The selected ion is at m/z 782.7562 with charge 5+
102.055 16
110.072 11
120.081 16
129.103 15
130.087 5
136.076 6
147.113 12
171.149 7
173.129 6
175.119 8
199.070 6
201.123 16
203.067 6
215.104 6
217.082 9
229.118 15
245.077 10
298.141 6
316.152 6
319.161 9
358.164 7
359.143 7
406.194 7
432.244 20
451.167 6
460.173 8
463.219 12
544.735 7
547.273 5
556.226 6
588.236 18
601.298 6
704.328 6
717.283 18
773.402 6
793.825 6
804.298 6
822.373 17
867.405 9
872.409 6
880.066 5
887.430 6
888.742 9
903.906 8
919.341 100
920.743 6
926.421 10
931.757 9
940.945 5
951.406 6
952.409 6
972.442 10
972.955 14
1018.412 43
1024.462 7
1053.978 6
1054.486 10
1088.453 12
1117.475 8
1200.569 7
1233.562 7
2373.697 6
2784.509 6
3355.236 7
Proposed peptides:
1. RDDSNESDVVESLDEIYHTGTFAQIHEM[+15.9949]QDLGDK, probability 99%
Modifications: oxidation on M28; Monoisotopic mass: 3908.7283 Da; Error: +4.2 ppm; Explained intensity: 77%; Cleavages seen: 17 of 33; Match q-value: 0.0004; From protein: Lon protease homolog, mitochondrial (LONP1, P36776); Neutral mass: 3908.745 Da
Labelled peaks: Imm-E (102.055), Imm-H (110.072), Imm-F (120.081), y_1-H2O (129.103), y_1-NH3 (130.087), Imm-Y (136.076), y_1 (147.113), int(SL-CO) (173.129), int(ES-H2O) (199.070), int(SL) (201.123), int(DS) (203.067), int(DV) (215.104), int(ES) (217.082), int(VE) (229.118), int(DE) (245.077), int(VES-H2O) (298.141), int(VES) (316.152), y_3 (319.161), b_6^2 (359.143), int(EIY) (406.194), y_4 (432.244), b_8-H2O^2 (451.167), b_8^2 (460.173), y_9^2 (544.735), y_5 (547.273), b_5 (588.236), b_6 (717.283), b_7 (804.298), y_7 (822.373), y_23^3 (888.742), y_16^2 (903.906), b_8 (919.341), y_24^3 (931.757), y_8 (951.406), y_8 13C (952.409), y_17^2 (972.442), b_9 (1018.412), y_9-CH4SO (1024.462), y_18^2 (1053.978), y_18^2 13C (1054.486), y_9 (1088.453), b_10 (1117.475)

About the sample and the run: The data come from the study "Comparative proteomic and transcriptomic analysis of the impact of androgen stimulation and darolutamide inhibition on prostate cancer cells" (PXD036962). Sample: Homo sapiens. Recorded for this sample: strain: VCaP; material: prostate cancer cell line. Peptides were produced with trypsin as the protease. Mass spectrometer: Q Exactive Plus. Fragmentation method: HCD.